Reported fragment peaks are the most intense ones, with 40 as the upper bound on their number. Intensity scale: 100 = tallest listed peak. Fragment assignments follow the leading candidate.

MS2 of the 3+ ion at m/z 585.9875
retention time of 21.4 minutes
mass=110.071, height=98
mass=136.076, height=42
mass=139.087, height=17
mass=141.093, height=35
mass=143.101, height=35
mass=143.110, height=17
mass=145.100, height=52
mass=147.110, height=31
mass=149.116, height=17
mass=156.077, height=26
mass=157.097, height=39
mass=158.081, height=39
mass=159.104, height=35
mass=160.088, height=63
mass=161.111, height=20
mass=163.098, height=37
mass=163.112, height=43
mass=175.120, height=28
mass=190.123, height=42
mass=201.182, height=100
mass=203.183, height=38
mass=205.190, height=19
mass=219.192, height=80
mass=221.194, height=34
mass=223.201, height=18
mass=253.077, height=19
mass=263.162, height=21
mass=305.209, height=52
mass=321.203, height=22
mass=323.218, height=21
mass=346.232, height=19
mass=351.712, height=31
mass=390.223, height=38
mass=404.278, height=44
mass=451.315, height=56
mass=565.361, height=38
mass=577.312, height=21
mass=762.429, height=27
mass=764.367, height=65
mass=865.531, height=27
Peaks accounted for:
mz,ion
451.315,y1
565.361,y2
351.712,y3²⁺
404.278,b1
762.429,b4
110.071,imm(H)
136.076,imm(Y)
305.209,tag ion
Proposed sequence: [+304.2054]-VTQEYEHNK[+304.2054]
Confidence: 99%
Close rivals: none in contention
Modifications: an iTRAQ 8-plex tag on the N-terminus and an iTRAQ 8-plex tag on K9
Chemical formula: C63[13C]14H122N20[15N]2O24
Protein: Paramyosin (C7M84_006921, A0A3R7QCP1)
Residues: 368-376
Precursor neutral mass: 1754.941 Da
Residues the ladder does not order: T2-E4, Y5-E6

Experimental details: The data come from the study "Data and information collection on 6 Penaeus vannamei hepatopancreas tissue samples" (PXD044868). organism=Penaeus vannamei. The sample: material: hepatopancreas; treatment: white spot syndrome virus infection; time: 12 h post infection. The protein sample was treated with trypsin for digestion. Acquired on Q Exactive HF.